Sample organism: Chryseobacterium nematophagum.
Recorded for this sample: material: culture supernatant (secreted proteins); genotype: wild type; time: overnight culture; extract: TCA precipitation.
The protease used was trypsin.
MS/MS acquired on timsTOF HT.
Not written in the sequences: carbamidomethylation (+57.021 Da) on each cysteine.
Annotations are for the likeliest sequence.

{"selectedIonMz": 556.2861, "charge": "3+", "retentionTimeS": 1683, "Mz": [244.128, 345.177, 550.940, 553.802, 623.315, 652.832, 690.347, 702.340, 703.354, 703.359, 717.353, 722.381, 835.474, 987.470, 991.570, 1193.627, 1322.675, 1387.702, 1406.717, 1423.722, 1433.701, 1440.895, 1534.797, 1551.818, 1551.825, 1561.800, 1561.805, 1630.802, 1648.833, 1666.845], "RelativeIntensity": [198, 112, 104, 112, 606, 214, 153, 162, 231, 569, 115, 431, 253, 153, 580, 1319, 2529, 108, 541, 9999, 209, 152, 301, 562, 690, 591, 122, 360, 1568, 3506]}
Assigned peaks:
623.315,y5
722.381,y6 +V
835.474,y7 +L
991.570,y8 +R
553.802,y9++ +D
1193.627,y10 +S
1322.675,y11 +E
1423.722,y12 +T
1551.818,y13 +K
244.128,b2 +DK
345.177,b3 +T
652.832,y11-H2O++
703.359,y12-H2O++
1534.797,y13-NH3
1666.845,p
Best hit: DKTESDRLVGEYVR - secure, 99%
Calculated monoisotopic mass: 1665.8322 Da
Mass error: +2.6 ppm
Matched intensity: 80%
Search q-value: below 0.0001
Stretches of unproven order: G10-R14